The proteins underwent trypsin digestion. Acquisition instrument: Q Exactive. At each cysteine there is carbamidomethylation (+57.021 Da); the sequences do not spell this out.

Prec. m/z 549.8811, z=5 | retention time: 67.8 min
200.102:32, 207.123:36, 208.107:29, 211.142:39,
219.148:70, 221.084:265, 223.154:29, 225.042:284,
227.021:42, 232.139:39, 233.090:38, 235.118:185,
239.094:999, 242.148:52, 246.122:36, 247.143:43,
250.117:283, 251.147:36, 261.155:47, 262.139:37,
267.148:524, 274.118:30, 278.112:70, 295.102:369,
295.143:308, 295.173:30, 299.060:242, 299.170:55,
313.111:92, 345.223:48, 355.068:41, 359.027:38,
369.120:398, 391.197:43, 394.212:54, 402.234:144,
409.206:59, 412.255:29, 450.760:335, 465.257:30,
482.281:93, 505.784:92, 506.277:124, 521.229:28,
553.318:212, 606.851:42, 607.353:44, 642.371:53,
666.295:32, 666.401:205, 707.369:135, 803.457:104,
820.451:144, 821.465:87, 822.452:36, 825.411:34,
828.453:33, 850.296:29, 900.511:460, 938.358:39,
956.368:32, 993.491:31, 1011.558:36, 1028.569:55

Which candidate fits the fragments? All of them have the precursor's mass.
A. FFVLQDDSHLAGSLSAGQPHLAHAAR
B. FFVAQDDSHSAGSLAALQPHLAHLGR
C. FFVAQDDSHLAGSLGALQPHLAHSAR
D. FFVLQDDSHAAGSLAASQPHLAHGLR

Option B.

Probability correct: 99%
Peak annotations: 267.148 [a2]; 900.511 [y8]; 450.760 [y8^2+]; 295.143 [b2]; 553.318 [y5]; 666.401 [y6]; 402.234 [y7^2+]; 506.277 [y9-NH3^2+]; 803.457 [y7]; 482.281 [y4]; 299.170 [int(VAQ)]; 1028.569 [y9]; 394.212 [b3]; 642.371 [y12^2+]; 345.223 [y3]; 607.353 [y11^2+ iso1]; 606.851 [y11^2+]; 232.139 [y2]